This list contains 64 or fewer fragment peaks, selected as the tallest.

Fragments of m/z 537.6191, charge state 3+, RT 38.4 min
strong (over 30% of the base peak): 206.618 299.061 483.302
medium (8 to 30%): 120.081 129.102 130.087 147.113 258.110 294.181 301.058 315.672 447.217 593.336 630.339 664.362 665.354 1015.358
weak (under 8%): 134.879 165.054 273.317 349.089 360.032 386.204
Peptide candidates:
1. RIGVGM[+15.9949]M[+15.9949]GLADALFK | 90%
Mods: oxidation on M6 and oxidation on M7
Theoretical neutral mass: 1609.8320 Da
Precursor mass error: +2.1 ppm
Share of listed intensity explained: 47%
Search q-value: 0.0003
Source protein: Vitamin B12-dependent ribonucleoside-diphosphate reductase (rnr, E7FHX6)
Residues the ladder does not order: R1-G5, M7-L9, D11-L13
Fragment matches:
  483.302 b5
  630.339 b6
  147.113 y1
  294.181 y2
  664.362 y6
  120.081 immonium F
  129.102 y1-H2O
  315.672 b6++
  258.110 internal ADA
  130.087 y1-NH3
  593.336 y5

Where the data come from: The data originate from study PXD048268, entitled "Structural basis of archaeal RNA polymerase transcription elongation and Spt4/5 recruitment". Taxon: Pyrococcus furiosus. His-tag pulldown on MagneHis beads from lysed cells, acetone precipitation, SDS-PAGE with 23 gel slices, in-gel trypsin digestion, C18 nanoLC, Q Exactive HF DDA Top30; Mascot-merged results per lane. The sample: strain: HisOnly; material: His-tag affinity eluate from cell lysate; genotype: plasmid expressing 6xHis-tag only; treatment: pulldown bait: His-tag only (control); time: 12 hours growth; medium: half-strength SME with yeast extract, peptone, pyruvate; setting: 95 °C, anaerobic. The protein sample was treated with trypsin for digestion. Instrument | Q Exactive HF.